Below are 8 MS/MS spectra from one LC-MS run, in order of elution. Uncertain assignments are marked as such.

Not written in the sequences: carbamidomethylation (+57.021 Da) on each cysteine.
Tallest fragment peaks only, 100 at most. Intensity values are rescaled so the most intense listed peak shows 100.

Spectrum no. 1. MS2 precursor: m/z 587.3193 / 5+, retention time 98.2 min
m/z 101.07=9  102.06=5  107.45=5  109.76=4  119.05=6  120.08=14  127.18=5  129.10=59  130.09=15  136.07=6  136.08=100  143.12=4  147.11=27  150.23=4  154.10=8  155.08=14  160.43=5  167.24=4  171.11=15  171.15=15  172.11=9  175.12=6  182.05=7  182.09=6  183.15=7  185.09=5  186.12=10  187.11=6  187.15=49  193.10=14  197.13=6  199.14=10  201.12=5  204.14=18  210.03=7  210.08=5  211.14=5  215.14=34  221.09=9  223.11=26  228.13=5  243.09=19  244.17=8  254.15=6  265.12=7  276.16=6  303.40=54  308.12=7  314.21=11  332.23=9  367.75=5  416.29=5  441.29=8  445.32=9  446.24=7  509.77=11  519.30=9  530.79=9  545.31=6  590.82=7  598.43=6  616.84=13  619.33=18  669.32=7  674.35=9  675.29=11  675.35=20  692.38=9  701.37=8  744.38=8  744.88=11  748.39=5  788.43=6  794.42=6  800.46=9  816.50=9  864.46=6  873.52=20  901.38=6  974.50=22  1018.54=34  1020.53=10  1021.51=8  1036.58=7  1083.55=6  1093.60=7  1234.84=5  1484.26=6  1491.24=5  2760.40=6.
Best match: TIVLHKPAENEIVSYGSGYGGNSLLGKK at M+1
Confidence: 0.85
Formula: C131H211N35O41
Protein: Phosphoenolpyruvate carboxykinase [GTP] (Pepck2, Q7JXB5)
Measured neutral mass: 2931.560 Da (M+1 peak)
Stretches of unproven order: T1-I2, L4-E11, I12-V13, S14-Y15, G21-L24, G26-K27
Annotation: 147.11 y1 +K, 332.23 y3 +GK, 445.32 y4 +L, 816.50 y8, 873.52 y9 +G, 1036.58 y10 +Y, 1093.60 y11 +G, 590.82 y12²⁺ +S, 619.33 y13²⁺ +G, 744.38 y15²⁺ +SY, 215.14 b2 +TI, 314.21 b3 +V, 616.84 b11²⁺, 129.10 y1-H2O, 130.09 y1-NH3, 197.13 b2-H2O, 187.15 a2, 308.12 int SYG, 102.06 imm E, 136.08 imm Y, 744.88 y15²⁺+i

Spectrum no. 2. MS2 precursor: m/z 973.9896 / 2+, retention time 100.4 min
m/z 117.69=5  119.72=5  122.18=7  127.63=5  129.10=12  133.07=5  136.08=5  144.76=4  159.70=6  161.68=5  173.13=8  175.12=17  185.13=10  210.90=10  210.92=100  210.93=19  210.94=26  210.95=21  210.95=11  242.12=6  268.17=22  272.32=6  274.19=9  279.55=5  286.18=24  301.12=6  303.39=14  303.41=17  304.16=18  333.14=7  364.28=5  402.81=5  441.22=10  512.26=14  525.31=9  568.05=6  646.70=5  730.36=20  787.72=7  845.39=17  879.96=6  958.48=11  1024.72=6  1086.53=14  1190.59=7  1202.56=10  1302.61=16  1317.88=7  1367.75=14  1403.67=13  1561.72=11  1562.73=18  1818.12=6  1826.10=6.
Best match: LATVGTTTDQIDAFAHER at M+1
Confidence: 0.99
Formula: C83H132N24O30
Measured neutral mass: 1945.965 Da (M+1 peak)
Stretches of unproven order: L1-A2, G5-T6, T8-D9, A13-F14
Annotation: 175.12 y1 +R, 304.16 y2 +E, 441.22 y3 +H, 512.26 y4 +A, 730.36 y6 +AF, 845.39 y7 +D, 958.48 y8 +I, 1086.53 y9 +Q, 1302.61 y11 +TD, 1403.67 y12 +T, 1561.72 y14 +GT, 185.13 b2 +LA, 286.18 b3 +T, 268.17 b3-H2O, 525.31 b6-H2O, 1562.73 y14+i

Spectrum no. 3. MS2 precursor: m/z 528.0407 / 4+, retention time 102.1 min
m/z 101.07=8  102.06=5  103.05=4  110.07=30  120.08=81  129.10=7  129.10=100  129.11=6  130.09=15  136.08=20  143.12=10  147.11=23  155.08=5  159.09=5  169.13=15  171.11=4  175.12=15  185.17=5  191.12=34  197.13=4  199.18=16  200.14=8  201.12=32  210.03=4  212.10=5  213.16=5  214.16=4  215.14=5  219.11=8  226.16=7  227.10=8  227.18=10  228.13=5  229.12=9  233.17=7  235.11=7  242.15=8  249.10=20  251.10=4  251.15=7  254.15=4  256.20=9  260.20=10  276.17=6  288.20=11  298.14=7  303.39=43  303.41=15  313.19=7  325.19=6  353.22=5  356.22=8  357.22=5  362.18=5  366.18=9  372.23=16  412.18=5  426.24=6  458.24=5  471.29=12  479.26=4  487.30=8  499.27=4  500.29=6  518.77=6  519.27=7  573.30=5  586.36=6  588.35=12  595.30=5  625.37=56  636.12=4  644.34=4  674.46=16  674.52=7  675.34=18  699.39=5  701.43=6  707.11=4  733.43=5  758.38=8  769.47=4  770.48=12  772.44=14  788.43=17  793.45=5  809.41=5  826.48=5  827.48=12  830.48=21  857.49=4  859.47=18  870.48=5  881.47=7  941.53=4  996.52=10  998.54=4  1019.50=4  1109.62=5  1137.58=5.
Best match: AFKPEANLQLHSFPGPNIK at M+1
Confidence: 0.99
Formula: C98H150N26O26
Protein: Large ribosomal subunit protein mL39 (mRpL39, Q9VUJ0)
Measured neutral mass: 2108.134 Da (M+1 peak)
Stretches of unproven order: A1-F2, P4-E5, L8-Q9, P14-G15, P16-N17
Annotation: 147.11 y1 +K, 260.20 y2 +I, 471.29 y4 +PN, 625.37 y6 +PG, 313.19 y6²⁺, 772.44 y7 +F, 859.47 y8 +S, 996.52 y9 +H, 1109.62 y10 +L, 881.47 y16²⁺, 219.11 b2 +AF, 573.30 b5 +KPE, 644.34 b6 +A, 758.38 b7 +N, 129.10 y1-H2O, 130.09 y1-NH3, 357.22 y3-NH3, 191.12 a2, 298.14 int PEA, 325.19 int PNI, 366.18 int PGPN, 412.18 int PEAN, 426.24 int KPEA, 479.26 int PGPNI, 101.07 imm Q, 102.06 imm E, 110.07 imm H, 120.08 imm F

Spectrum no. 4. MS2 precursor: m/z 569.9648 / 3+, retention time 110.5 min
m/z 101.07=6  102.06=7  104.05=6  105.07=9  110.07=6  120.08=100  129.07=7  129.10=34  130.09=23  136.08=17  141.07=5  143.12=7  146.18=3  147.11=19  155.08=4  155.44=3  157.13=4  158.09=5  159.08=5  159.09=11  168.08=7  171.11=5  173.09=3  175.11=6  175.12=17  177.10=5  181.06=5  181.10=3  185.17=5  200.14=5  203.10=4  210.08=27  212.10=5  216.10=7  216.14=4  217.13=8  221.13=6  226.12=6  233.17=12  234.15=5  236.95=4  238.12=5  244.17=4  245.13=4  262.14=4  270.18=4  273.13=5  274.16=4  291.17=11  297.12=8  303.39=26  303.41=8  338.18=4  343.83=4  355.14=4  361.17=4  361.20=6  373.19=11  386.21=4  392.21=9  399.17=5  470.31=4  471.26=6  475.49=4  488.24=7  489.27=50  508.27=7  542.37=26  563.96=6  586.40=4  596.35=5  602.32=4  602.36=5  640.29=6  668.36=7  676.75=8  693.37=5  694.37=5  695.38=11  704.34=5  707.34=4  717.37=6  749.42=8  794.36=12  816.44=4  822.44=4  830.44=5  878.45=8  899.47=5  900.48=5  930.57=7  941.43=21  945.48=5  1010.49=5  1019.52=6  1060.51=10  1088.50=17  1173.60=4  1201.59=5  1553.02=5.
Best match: QGWERPGFFLPTGSK at M+1
Confidence: 0.99
Formula: C80H115N21O21
Measured neutral mass: 1706.873 Da (M+1 peak)
Stretches of unproven order: Q1-W3, E4-F8
Annotation: 147.11 y1 +K, 234.15 y2 +S, 291.17 y3 +G, 392.21 y4 +T, 489.27 y5 +P, 602.36 y6 +L, 749.42 y7 +F, 668.36 y12²⁺, 129.10 y1-H2O, 130.09 y1-NH3, 216.14 y2-H2O, 471.26 y5-H2O, 168.08 b2-H2O, 355.14 b3-NH3, 640.29 b5-NH3, 794.36 b7-NH3, 941.43 b8-NH3, 1088.50 b9-NH3, 1201.59 b10-NH3, 101.07 a1, 158.09 a2, 563.96 precursor-NH3³⁺, 102.06 imm E, 120.08 imm F, 159.09 imm W

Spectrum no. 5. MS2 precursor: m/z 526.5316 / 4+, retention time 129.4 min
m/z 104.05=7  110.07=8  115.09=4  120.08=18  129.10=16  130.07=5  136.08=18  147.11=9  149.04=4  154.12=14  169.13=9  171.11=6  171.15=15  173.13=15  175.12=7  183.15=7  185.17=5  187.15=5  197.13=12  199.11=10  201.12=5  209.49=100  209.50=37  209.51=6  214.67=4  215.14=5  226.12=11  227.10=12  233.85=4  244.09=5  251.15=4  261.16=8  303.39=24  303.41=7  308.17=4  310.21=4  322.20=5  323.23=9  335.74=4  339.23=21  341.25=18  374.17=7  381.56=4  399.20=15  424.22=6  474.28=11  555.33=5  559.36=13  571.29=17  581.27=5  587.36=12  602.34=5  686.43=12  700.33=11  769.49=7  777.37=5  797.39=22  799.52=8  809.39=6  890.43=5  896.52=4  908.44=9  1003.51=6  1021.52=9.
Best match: SLDKEYATIIGIPEFYNK at M+2
Confidence: 0.99
Formula: C98H149N21O30
Measured neutral mass: 2102.097 Da (M+2 peak)
Stretches of unproven order: S1-L2, D3-T8, I10-I12
Annotation: 147.11 y1 +K, 261.16 y2 +N, 424.22 y3 +Y, 571.29 y4 +F, 700.33 y5 +E, 797.39 y6 +P, 399.20 y6²⁺, 201.12 b2 +SL, 908.44 b8, 1021.52 b9 +I, 129.10 y1-H2O, 890.43 b8-H2O, 1003.51 b9-H2O, 173.13 a2, 374.17 int PEF, 120.08 imm F, 136.08 imm Y

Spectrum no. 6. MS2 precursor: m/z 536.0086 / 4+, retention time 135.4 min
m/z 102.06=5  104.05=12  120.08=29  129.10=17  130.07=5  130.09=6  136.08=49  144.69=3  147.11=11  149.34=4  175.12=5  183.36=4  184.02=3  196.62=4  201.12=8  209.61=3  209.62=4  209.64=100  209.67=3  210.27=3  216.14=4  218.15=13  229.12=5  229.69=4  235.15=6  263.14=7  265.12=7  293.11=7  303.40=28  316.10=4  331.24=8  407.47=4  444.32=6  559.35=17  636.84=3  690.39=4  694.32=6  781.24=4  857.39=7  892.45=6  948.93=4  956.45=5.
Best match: SKYWEYVYEDSMDLIAK at M+1
Confidence: 0.99
Formula: C99H142N20O31S
Measured neutral mass: 2140.005 Da (M+1 peak)
Stretches of unproven order: S1-K2, Y3-E5, Y8-E9, D10-S11
Annotation: 147.11 y1 +K, 218.15 y2 +A, 331.24 y3 +I, 444.32 y4 +L, 559.35 y5 +D, 690.39 y6 +M, 892.45 y8 +DS, 216.14 b2 +SK, 694.32 b5 +YWE, 857.39 b6 +Y, 956.45 b7 +V, 129.10 y1-H2O, 130.09 y1-NH3, 201.12 y2-NH3, 102.06 imm E, 104.05 imm M, 136.08 imm Y

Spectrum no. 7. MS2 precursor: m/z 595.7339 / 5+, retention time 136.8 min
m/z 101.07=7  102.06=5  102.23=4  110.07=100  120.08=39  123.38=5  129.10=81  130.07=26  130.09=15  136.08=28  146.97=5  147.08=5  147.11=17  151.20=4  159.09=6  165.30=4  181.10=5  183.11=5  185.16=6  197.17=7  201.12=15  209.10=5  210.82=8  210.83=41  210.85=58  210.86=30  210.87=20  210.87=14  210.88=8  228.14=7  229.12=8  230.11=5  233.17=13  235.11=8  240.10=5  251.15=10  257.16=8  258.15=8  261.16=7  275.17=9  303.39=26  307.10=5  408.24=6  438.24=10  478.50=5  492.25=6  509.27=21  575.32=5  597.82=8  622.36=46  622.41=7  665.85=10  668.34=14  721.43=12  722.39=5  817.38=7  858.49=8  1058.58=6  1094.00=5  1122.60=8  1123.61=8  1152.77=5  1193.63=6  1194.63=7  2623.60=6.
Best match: KLNLSKEDLDLFILHAYTHVLAYQK at M+2
Confidence: 0.70
Competing matches: KLN[Deamidated]LSKEDLDLFILHAYTHVLAYQK at M+1 (0.20)
A deamidated peptide is hard to tell from a heavier isotope of the unmodified one.
Protein: MICOS complex subunit Mic60 (Mitofilin, P91928)
Measured neutral mass: 2973.633 Da (M+2 peak)
Annotation (top candidate): 147.11 y1 +K, 275.17 y2 +Q, 438.24 y3 +Y, 509.27 y4 +A, 622.36 y5 +L, 721.43 y6 +V, 858.49 y7 +H, 1122.60 y9 +YT, 1193.63 y10 +A, 665.85 y11²⁺ +H, 722.39 y12²⁺ +L, 129.10 y1-H2O, 130.09 y1-NH3, 257.16 y2-H2O, 258.15 y2-NH3, 492.25 y4-NH3, 101.07 imm Q, 102.06 imm E, 110.07 imm H, 120.08 imm F, 136.08 imm Y, 1123.61 y9+i, 1194.63 y10+i

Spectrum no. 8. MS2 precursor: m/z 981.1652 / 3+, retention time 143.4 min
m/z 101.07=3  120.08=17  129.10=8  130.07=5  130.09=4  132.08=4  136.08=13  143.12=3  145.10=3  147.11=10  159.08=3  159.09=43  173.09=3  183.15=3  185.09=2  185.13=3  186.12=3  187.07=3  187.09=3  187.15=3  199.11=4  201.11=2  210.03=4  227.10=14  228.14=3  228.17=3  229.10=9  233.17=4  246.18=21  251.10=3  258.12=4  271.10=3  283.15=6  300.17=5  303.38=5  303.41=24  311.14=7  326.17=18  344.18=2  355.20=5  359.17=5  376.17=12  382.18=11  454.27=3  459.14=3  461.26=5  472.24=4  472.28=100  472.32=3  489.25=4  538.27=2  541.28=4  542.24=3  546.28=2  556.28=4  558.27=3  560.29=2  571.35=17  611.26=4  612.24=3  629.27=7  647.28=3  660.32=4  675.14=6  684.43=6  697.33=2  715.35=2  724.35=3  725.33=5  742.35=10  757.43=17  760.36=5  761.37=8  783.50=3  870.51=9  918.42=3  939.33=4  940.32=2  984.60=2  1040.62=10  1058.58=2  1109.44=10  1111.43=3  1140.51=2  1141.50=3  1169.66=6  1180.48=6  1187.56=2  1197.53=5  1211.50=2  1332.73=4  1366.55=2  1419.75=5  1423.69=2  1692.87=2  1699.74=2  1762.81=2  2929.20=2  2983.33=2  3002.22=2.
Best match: TAWSNSIPMFIGNTSYEGLLWVPEVK at M+2
Confidence: 0.55
Competing matches: TAWSNSIPMFIGN[Deamidated]TSYEGLLWVPEVK at M+1 (0.40)
A deamidated peptide is hard to tell from a heavier isotope of the unmodified one.
Protein: Carboxylic ester hydrolase (alpha-Est7, Q9VIB5)
Measured neutral mass: 2940.474 Da (M+2 peak)
Annotation (top candidate): 147.11 y1 +K, 246.18 y2 +V, 472.28 y4 +PE, 571.35 y5 +V, 757.43 y6 +W, 870.51 y7 +L, 1040.62 y9 +GL, 1169.66 y10 +E, 1332.73 y11 +Y, 1419.75 y12 +S, 173.09 b2 +TA, 359.17 b3 +W, 647.28 b6 +SNS, 760.36 b7 +I, 129.10 y1-H2O, 130.09 y1-NH3, 228.17 y2-H2O, 454.27 y4-H2O, 542.24 b5-H2O, 629.27 b6-H2O, 742.35 b7-H2O, 145.10 a2, 159.08 int EG-CO, 187.07 int EG, 199.11 int PE-CO, 201.11 int PM-CO, 227.10 int PE, 229.10 int PM, 251.10 int SY, 258.12 int AW, 300.17 int LW, 326.17 int VPE, 376.17 int PMF, 489.25 int IPMF, 546.28 int PMFIG, 660.32 int PMFIGN, 120.08 imm F, 136.08 imm Y, 159.09 imm W, 761.37 b7+i

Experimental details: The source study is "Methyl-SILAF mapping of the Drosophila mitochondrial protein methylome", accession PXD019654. Taxonomy: Drosophila melanogaster. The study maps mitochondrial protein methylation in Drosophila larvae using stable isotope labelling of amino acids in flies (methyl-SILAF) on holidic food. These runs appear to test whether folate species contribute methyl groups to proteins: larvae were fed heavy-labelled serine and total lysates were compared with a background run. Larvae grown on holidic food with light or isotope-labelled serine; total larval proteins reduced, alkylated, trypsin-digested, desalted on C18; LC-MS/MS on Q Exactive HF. The protease used was trypsin. Precursors were fragmented using HCD.